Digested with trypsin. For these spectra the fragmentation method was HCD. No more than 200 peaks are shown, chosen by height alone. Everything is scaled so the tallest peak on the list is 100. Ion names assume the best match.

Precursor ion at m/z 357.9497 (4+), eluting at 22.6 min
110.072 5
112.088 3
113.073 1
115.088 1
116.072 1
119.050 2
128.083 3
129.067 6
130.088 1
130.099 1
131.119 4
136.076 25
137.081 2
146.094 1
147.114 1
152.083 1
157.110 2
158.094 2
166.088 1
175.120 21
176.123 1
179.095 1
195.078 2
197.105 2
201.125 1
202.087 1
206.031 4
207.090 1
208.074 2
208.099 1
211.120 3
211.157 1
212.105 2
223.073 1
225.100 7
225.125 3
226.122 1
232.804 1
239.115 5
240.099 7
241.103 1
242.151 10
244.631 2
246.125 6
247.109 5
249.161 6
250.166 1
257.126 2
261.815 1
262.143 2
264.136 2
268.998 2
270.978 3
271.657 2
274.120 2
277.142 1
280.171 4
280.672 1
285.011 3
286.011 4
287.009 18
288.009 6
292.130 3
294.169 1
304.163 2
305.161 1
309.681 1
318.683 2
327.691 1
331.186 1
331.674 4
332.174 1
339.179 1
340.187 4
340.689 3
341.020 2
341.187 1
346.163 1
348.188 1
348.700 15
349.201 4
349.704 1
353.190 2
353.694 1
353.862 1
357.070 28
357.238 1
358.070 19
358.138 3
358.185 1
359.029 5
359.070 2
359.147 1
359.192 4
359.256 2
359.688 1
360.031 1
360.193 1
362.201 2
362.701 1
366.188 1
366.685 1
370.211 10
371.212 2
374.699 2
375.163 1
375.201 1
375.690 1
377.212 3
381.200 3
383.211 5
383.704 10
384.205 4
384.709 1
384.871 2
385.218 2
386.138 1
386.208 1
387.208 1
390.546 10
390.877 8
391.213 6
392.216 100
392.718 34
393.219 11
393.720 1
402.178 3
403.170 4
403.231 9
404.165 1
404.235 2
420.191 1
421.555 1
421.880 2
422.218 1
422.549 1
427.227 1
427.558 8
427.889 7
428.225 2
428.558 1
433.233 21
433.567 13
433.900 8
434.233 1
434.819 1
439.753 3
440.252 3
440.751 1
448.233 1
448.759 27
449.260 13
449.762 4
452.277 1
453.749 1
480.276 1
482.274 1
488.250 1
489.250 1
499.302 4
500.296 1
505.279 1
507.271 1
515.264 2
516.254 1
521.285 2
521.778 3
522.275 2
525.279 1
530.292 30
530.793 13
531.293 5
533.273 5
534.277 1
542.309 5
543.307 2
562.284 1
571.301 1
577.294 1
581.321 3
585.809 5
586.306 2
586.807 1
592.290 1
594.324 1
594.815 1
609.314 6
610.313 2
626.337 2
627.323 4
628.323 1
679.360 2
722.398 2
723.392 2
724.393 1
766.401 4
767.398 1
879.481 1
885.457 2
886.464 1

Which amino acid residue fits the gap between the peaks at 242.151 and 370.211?
The gap equals 128.060 and corresponds to glutamine (Q), which has a residue mass of 128.059.

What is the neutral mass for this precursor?
1427.770 Da; that is (m/z − 1.00728) times 4.

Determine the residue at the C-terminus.
The residue is arginine (R).

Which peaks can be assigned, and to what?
[(175.120, "y1 +R"), (403.231, "y3 +N[+0.9840]I"), (280.171, "y4++ +R"), (348.700, "y5++ +H"), (232.804, "y5+++"), (392.216, "y6++ +S"), (261.815, "y6+++"), (448.759, "y7++ +I"), (530.292, "y8++ +Y"), (353.862, "y8+++"), (594.324, "y9++ +Q"), (242.151, "b2 +IQ"), (370.211, "b3 +Q"), (533.273, "b4 +Y"), (381.200, "b9+++"), (157.110, "y1-H2O"), (158.094, "y1-NH3"), (386.208, "y3-NH3"), (542.309, "y4-NH3"), (271.657, "y4-NH3++"), (340.187, "y5-NH3++"), (766.401, "y6-NH3"), (383.211, "y6-H2O++"), (383.704, "y6-NH3++"), (879.481, "y7-NH3"), (439.753, "y7-H2O++"), (521.285, "y8-H2O++"), (521.778, "y8-NH3++"), (585.809, "y9-NH3++"), (225.125, "b2-NH3"), (515.264, "b4-H2O"), (562.284, "b9-H2O++"), (505.279, "a4"), (197.105, "SH-CO internal"), (201.125, "IS internal"), (207.090, "SH-H2O internal"), (225.100, "SH internal"), (257.126, "QQ internal"), (264.136, "QY-CO internal"), (292.130, "QY internal"), (294.169, "HR internal"), (420.191, "QQY internal"), (110.072, "imm(H)"), (112.088, "imm(R-NH3)"), (136.076, "imm(Y)"), (137.081, "imm(Y) M+1"), (176.123, "y1 M+1"), (280.672, "y4++ M+1"), (340.689, "y5-NH3++ M+1"), (349.201, "y5++ M+1"), (349.704, "y5++ M+2"), (371.212, "b3 M+1"), (384.205, "y6-NH3++ M+1"), (384.709, "y6-NH3++ M+2"), (392.718, "y6++ M+1"), (393.219, "y6++ M+2"), (393.720, "y6++ M+3"), (404.235, "y3 M+1"), (449.260, "y7++ M+1"), (449.762, "y7++ M+2"), (522.275, "y8-NH3++ M+1"), (530.793, "y8++ M+1"), (531.293, "y8++ M+2"), (534.277, "b4 M+1"), (543.307, "y4-NH3 M+1"), (586.306, "y9-NH3++ M+1"), (586.807, "y9-NH3++ M+2"), (767.398, "y6-NH3 M+1")]

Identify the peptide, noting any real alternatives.
IQQYISHRN[+0.9840]IR
Assignment confidence: firm
Lower-ranked matches: none in contention

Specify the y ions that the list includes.
y1, y3, y4, y5, y6, y7, y8 and y9.

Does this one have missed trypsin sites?
Cleavage was missed after R8, for a total of 1.

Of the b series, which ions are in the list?
b2, b3, b4 and b9.

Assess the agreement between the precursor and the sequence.
Compared with the calculated m/z (357.9481), the error amounts to +4.4 ppm.